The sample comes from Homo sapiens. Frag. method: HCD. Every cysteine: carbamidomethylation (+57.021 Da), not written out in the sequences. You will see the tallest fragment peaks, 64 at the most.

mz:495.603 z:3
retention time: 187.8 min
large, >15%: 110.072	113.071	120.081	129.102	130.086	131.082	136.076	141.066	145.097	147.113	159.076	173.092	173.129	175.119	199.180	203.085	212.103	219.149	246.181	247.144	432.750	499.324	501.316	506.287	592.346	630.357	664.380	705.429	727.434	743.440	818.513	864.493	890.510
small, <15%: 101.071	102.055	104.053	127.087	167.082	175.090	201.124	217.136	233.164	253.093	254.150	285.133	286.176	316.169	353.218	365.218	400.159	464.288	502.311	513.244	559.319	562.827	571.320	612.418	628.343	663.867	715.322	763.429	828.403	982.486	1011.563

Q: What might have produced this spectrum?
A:
1) GTAMIFHDIPGVVK (confidence 0.99)

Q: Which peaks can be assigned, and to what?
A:
147.11 y1
246.18 y2
173.13 y3(2+)
499.32 y5
727.43 y7
864.49 y8
432.75 y8(2+)
1011.56 y9
506.29 y9(2+)
562.83 y10(2+)
628.34 y11(2+)
663.87 y12(2+)
159.08 b2
129.10 y1-H2O
130.09 y1-NH3
141.07 b2-H2O
212.10 b3-H2O
131.08 a2
254.15 int(PGV)
316.17 int(AMI)
353.22 int(PGVV)
400.16 int(FHD)
513.24 int(IFHD)
104.05 imm. M
110.07 imm. H
120.08 imm. F
Probably mixed in: TALLQVFAK (2+, m/z 495.80): b2 173.09, b3 286.18, y3 365.22, y4 464.29, y5 592.35, y6 705.43, y7 818.51